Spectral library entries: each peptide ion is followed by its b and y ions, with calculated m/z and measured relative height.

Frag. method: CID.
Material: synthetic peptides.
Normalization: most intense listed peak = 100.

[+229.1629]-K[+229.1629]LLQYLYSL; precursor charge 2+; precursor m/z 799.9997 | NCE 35
471.3311 11.0 (b4++)
552.8627 50.0 (b5++)
587.4281 4.0 (b1)
609.4047 100.0 (b6++)
690.9364 88.0 (b7++)
700.5121 3.0 (b2)
734.4524 49.0 (b8++)
813.5963 4.0 (b3)
941.6548 6.0 (b4)
1104.7181 5.0 (b5)
1217.8022 6.0 (b6)

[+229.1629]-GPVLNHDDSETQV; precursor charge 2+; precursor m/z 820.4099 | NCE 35
347.1925 2.0 (y3)
476.2351 1.0 (y4)
481.7665 5.0 (b7++)
483.3128 5.0 (b3)
539.2800 14.0 (b8++)
563.2672 1.0 (y5)
579.2571 3.0 (y10++)
582.7960 11.0 (b9++)
596.3969 11.0 (b4)
628.7913 3.0 (y11++)
647.3173 49.0 (b10++)
678.2941 3.0 (y6)
697.8411 23.0 (b11++)
710.4398 10.0 (b5)
761.8704 100.0 (b12++)
793.3210 8.0 (y7)
847.4988 10.0 (b6)
930.3799 5.0 (y8)
962.5257 8.0 (b7)
1044.4229 4.0 (y9)
1077.5526 10.0 (b8)
1157.5070 1.0 (y10)
1164.5847 3.0 (b9)
1293.6273 10.0 (b10)
1394.6749 4.0 (b11)

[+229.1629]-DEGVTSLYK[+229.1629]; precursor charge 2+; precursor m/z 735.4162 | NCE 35
345.1971 51.0 (b1)
376.2757 48.0 (y1)
474.2397 47.0 (b2)
531.2612 37.0 (b3)
539.3391 77.0 (y2)
630.3297 68.0 (b4)
652.4232 33.0 (y3)
739.4551 13.0 (y4)
818.4093 31.0 (b6)
840.5028 100.0 (y5)
931.4934 39.0 (b7)
939.5712 16.0 (y6)
996.5927 80.0 (y7)
1094.5568 39.0 (b8)
1125.6353 43.0 (y8)

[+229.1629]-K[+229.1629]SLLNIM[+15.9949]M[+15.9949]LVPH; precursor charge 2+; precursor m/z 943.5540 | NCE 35
564.3813 2.3 (b6++)
587.4281 2.3 (b1)
637.8990 5.7 (b7++)
711.4167 14.8 (b8++)
759.3528 2.3 (y6)
767.9587 29.5 (b9++)
787.5442 2.3 (b3)
817.4929 100.0 (b10++)
866.0193 3.4 (b11++)
900.6282 4.5 (b4)
1014.6712 2.3 (b5)
1127.7552 4.5 (b6)
1274.7906 2.3 (b7)
1534.9102 2.3 (b9)
1633.9785 28.4 (b10)
1731.0312 2.3 (b11)

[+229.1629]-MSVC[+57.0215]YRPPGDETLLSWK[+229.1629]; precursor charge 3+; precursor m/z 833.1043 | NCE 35
361.2107 4.0 (b1)
376.2757 17.0 (y1)
448.2427 5.0 (b2)
513.7568 11.0 (b6++)
547.3112 5.0 (b3)
553.3264 2.0 (y7++)
562.3550 11.0 (y2)
639.3203 2.0 (b9++)
649.3871 20.0 (y3)
687.8770 4.0 (y10++)
696.8337 100.0 (b10++)
707.3418 8.0 (b4)
736.4033 14.0 (y11++)
761.3550 11.0 (b11++)
762.4711 14.0 (y4)
811.8788 36.0 (b12++)
814.4539 13.0 (y12++)
868.4209 9.0 (b13++)
870.4051 4.0 (b5)
875.5552 4.0 (y5)
895.9855 2.0 (y13++)
924.9629 12.0 (b14++)
968.4789 10.0 (b15++)
976.0009 4.0 (y14++)
976.6029 11.0 (y6)
1025.5350 7.0 (y15++)
1026.5062 5.0 (b6)
1061.5186 5.0 (b16++)
1069.0511 21.0 (y16++)
1105.6455 36.0 (y7)
1220.6117 2.0 (b8)
1277.6332 1.0 (b9)
1392.6602 2.0 (b10)
1471.7994 5.0 (y11)

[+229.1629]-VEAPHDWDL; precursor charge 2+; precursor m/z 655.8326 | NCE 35
329.2386 1.1 (b1)
382.2186 12.6 (b5++)
433.2082 3.4 (y3)
439.7321 66.7 (b6++)
458.2812 10.3 (b2)
529.3184 20.7 (b3)
532.7718 48.3 (b7++)
548.2351 1.1 (y4)
590.2852 100.0 (b8++)
626.3711 5.7 (b4)
685.2940 2.3 (y5)
763.4300 18.4 (b5)
782.3468 8.0 (y6)
853.3839 3.4 (y7)
878.4570 17.2 (b6)

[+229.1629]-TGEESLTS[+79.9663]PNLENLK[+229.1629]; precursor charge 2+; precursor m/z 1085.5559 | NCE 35
331.2179 2.0 (b1)
376.2757 15.0 (y1)
388.2393 2.0 (b2)
489.3598 6.0 (y2)
517.2819 5.0 (b3)
528.8162 1.0 (y7++)
603.4027 13.0 (y3)
612.3154 1.0 (y8++)
646.3245 11.0 (b4)
719.3812 1.0 (y10++)
732.4453 9.0 (y4)
733.3566 11.0 (b5)
762.8972 1.0 (y11++)
827.4185 2.0 (y12++)
845.5294 7.0 (y5)
846.4406 18.0 (b6)
891.9398 3.0 (y13++)
920.4506 4.0 (y14++)
947.4883 13.0 (b7)
959.5723 5.0 (y6)
1056.6251 100.0 (y7)
1114.4867 2.0 (b8)
1211.5394 2.0 (b9)
1223.6234 4.0 (y8)
1324.6711 7.0 (y9)
1325.5824 5.0 (b10)
1437.7551 2.0 (y10)
1438.6664 3.0 (b11)
1524.7872 3.0 (y11)
1567.7090 4.0 (b12)
1681.7520 2.0 (b13)
1794.8361 4.0 (b14)
1839.8938 1.0 (y14)

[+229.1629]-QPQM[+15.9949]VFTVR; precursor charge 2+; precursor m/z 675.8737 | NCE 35
274.1874 3.0 (y2)
358.2288 100.0 (b1)
375.2350 4.0 (y3)
455.2816 1.0 (b2)
497.2629 6.0 (y8++)
522.3035 4.0 (y4)
583.3401 5.0 (b3)
621.3719 12.0 (y5)
730.3755 7.0 (b4)
768.4073 1.0 (y6)
829.4440 10.0 (b5)
896.4658 1.0 (y7)
976.5123 8.0 (b6)
993.5186 93.0 (y8)
1077.5601 5.0 (b7)
1176.6284 9.0 (b8)

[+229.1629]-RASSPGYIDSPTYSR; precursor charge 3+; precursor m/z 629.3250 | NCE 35
229.1579 1.0 (b2++)
262.1510 2.0 (y2)
272.6739 2.0 (b3++)
312.1610 4.0 (y5++)
316.1899 4.0 (b4++)
355.6770 3.0 (y6++)
386.2713 3.0 (b1)
393.2270 7.0 (b6++)
413.1905 1.0 (y7++)
425.2143 3.0 (y3)
457.3084 3.0 (b2)
469.7325 2.0 (y8++)
474.7587 44.0 (b7++)
526.2620 7.0 (y4)
531.3007 28.0 (b8++)
544.3405 7.0 (b3)
551.2642 4.0 (y9++)
579.7749 8.0 (y10++)
588.8141 100.0 (b9++)
623.3148 27.0 (y5)
632.3302 2.0 (b10++)
671.8173 2.0 (y12++)
680.8566 4.0 (b11++)
710.3468 66.0 (y6)
715.3333 2.0 (y13++)
728.4252 2.0 (b5)
731.3804 10.0 (b12++)
750.8519 1.0 (y14++)
785.4467 10.0 (b6)
812.9120 3.0 (b13++)
825.3737 42.0 (y7)
856.4281 7.0 (b14++)
938.4578 9.0 (y8)
948.5101 13.0 (b7)
1061.5941 1.0 (b8)
1101.5211 3.0 (y9)
1158.5426 1.0 (y10)
1176.6211 2.0 (b9)
1255.5953 3.0 (y11)

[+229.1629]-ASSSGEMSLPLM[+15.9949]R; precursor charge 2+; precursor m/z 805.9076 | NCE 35
301.2073 16.7 (b1)
388.2393 14.4 (b2)
435.2384 2.2 (y3)
475.2714 15.6 (b3)
532.2912 27.8 (y4)
562.3034 15.6 (b4)
568.7756 2.2 (y10++)
612.2916 3.3 (y11++)
619.3249 11.1 (b5)
645.3752 8.9 (y5)
655.8076 7.8 (y12++)
732.4073 21.1 (y6)
748.3675 87.8 (b6)
863.4478 33.3 (y7)
879.4080 22.2 (b7)
966.4400 36.7 (b8)
992.4904 6.7 (y8)
1049.5118 16.7 (y9)
1079.5240 100.0 (b9)
1136.5438 11.1 (y10)
1176.5768 1.1 (b10)
1223.5759 8.9 (y11)
1289.6609 10.0 (b11)
1310.6079 16.7 (y12)
1436.6963 11.1 (b12)

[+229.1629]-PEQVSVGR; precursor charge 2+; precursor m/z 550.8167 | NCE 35
175.1190 33.0 (y1)
232.1404 8.0 (y2)
327.2230 2.0 (b1)
331.2088 11.0 (y3)
387.7089 2.0 (y7++)
418.2408 34.0 (y4)
456.2656 100.0 (b2)
517.3093 26.0 (y5)
584.3242 53.0 (b3)
645.3679 90.0 (y6)
683.3926 57.0 (b4)
770.4246 68.0 (b5)
774.4105 12.0 (y7)
869.4930 55.0 (b6)
926.5145 90.0 (b7)

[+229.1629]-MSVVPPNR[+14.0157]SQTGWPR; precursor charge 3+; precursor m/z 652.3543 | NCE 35
229.6292 3.0 (y3++)
272.1717 10.0 (y2)
361.2107 17.0 (b1)
416.2090 1.0 (y7++)
448.2427 23.0 (b2)
458.2510 4.0 (y3)
501.2674 8.0 (y8++)
515.2725 19.0 (y4)
547.3112 80.0 (b3)
558.2889 4.0 (y9++)
562.8260 14.0 (b8++)
606.3420 8.0 (b9++)
616.3202 22.0 (y5)
646.3796 95.0 (b4)
655.3416 2.0 (y11++)
670.3713 7.0 (b10++)
704.8759 12.0 (y12++)
720.8951 6.0 (b11++)
743.4323 4.0 (b5)
744.3787 10.0 (y6)
749.4059 48.0 (b12++)
754.4100 21.0 (y13++)
797.9261 87.0 (y14++)
831.4108 39.0 (y7)
840.4851 2.0 (b6)
842.4456 100.0 (b13++)
890.9719 22.0 (b14++)
954.5280 9.0 (b7)
1001.5275 1.0 (y8)
1115.5704 7.0 (y9)
1309.6760 1.0 (y11)

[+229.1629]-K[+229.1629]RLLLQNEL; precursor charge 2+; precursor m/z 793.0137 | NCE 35
485.3523 10.0 (b4++)
541.8943 12.0 (b5++)
587.4281 4.0 (b1)
605.9236 17.0 (b6++)
616.3301 1.0 (y5)
662.9451 25.0 (b7++)
727.4664 100.0 (b8++)
729.4141 2.0 (y6)
743.5292 5.0 (b2)
856.6133 2.0 (b3)
969.6973 5.0 (b4)
998.5993 5.0 (y8)
1082.7814 6.0 (b5)
1210.8400 4.0 (b6)

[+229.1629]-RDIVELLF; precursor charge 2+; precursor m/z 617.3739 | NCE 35
279.1703 5.0 (y2)
357.2290 4.0 (b4++)
386.2713 2.0 (b1)
392.2544 1.0 (y3)
421.7503 35.0 (b5++)
478.2923 46.0 (b6++)
501.2982 9.0 (b2)
521.2970 23.0 (y4)
534.8344 100.0 (b7++)
713.4507 4.0 (b4)
733.4495 1.0 (y6)
842.4933 8.0 (b5)
955.5774 18.0 (b6)
1068.6615 4.0 (b7)